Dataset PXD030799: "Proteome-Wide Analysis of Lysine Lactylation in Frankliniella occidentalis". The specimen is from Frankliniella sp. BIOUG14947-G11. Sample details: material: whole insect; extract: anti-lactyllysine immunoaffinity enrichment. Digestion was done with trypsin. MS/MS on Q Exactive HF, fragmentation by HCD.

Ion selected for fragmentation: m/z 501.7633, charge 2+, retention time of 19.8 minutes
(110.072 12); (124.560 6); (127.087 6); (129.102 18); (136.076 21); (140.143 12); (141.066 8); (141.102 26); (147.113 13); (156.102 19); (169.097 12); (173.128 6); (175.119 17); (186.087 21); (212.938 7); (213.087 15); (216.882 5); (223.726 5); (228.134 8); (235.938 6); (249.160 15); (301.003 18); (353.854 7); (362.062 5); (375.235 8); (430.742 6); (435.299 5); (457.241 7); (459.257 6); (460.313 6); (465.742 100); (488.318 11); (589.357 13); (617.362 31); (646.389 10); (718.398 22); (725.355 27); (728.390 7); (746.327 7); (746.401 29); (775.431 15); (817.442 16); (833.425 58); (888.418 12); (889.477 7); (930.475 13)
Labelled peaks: 175.119 y1 +R; 375.235 y2 +K[+72.0211]; 488.318 y3 +I; 617.362 y4 +E; 746.401 y5 +E; 817.442 y6 +A; 186.087 b3 +GGA; 728.390 y5-H2O
Match: GGAAEEIK[+72.0211]R
Est. probability: 90%
Mods: lactylation on K8; Elemental formula: C41H71N13O16; Calculated mass: 1001.5142 Da; Mass error: -2.1 ppm; Backbone bonds with an ion: 6 of 8; Protein: Amino acid transporter (LOC113211495, A0A9C6X6B2); Location: 154-162; Residues the ladder does not order: G1-A3